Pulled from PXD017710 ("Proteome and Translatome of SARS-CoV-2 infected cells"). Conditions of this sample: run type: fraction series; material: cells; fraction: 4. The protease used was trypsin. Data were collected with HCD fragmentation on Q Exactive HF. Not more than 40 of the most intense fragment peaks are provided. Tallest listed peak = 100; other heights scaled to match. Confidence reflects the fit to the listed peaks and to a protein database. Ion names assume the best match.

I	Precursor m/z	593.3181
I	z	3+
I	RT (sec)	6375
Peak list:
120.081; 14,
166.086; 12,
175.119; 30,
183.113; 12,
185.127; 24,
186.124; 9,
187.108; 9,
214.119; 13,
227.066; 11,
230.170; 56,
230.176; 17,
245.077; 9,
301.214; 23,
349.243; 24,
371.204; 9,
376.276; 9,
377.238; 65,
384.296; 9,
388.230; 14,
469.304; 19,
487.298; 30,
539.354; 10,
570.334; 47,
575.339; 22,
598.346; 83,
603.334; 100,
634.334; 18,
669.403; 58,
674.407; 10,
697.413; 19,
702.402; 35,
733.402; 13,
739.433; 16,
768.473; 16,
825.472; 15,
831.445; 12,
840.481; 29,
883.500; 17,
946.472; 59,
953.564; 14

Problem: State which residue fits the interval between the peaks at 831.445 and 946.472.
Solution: Peak-to-peak difference 115.027; matches aspartate (D), residue mass 115.027.

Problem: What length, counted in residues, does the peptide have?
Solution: The peptide has 13 residues.

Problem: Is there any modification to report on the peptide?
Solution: Affirmative: a TMT 6/10/11-plex tag on the N-terminus and oxidation on M9.

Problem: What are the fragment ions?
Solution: 175.119 = y1, 388.230 = y3, 487.298 = y4, 634.334 = y5, 733.402 = y6, 377.238 = b1, 603.334 = b3, 702.402 = b4, 831.445 = b5, 946.472 = b6, 371.204 = y3-NH3, 570.334 = y5-CH4SO, 669.403 = y6-CH4SO, 768.473 = y7-CH4SO, 883.500 = y8-CH4SO, 349.243 = a1, 575.339 = a3, 674.407 = a4, 186.124 = int VN-CO, 214.119 = int VN, 227.066 = int ED-H2O, 245.077 = int ED, 120.081 = imm(F), 230.170 = tag ion

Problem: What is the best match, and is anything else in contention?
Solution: [TMT6plex]-FPEVEDVVM[Oxidation]VNVR
Reliability: 0.99
Other contenders: n/a